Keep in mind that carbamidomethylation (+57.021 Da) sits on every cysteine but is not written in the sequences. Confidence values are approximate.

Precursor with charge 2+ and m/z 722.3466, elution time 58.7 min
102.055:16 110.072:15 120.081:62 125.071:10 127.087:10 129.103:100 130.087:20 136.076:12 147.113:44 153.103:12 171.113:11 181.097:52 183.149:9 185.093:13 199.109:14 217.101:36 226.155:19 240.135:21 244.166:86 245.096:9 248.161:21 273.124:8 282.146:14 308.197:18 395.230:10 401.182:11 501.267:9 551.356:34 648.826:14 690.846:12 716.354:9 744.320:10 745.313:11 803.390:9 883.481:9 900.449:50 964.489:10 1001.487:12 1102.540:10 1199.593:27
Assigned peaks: 147.113 = y1, 248.161 = y2, 395.230 = y3, 716.354 = y6, 803.390 = y7, 900.449 = y8, 1001.487 = y9, 1102.540 = y10, 1199.593 = y11, 648.826 = y12++, 245.096 = b2, 129.103 = y1-H2O, 130.087 = y1-NH3, 181.097 = b2-CH4SO, 217.101 = a2, 120.081 = Imm-F
Peptide call: M(+15.99)PPTTPSSSFFTK (very high, 99%)
Formula: C65H98N14O21S
Calculated mass: 1442.6752 Da
Error: +2.4 ppm
Cleavages seen: 10 of 12
From protein: Gamma-interferon-inducible protein 16 (IFI16, Q16666)
Species: Homo sapiens
Order taken from the database: S8-F10

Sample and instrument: Sample source (organism): Homo sapiens. The peptide ions were fragmented by HCD.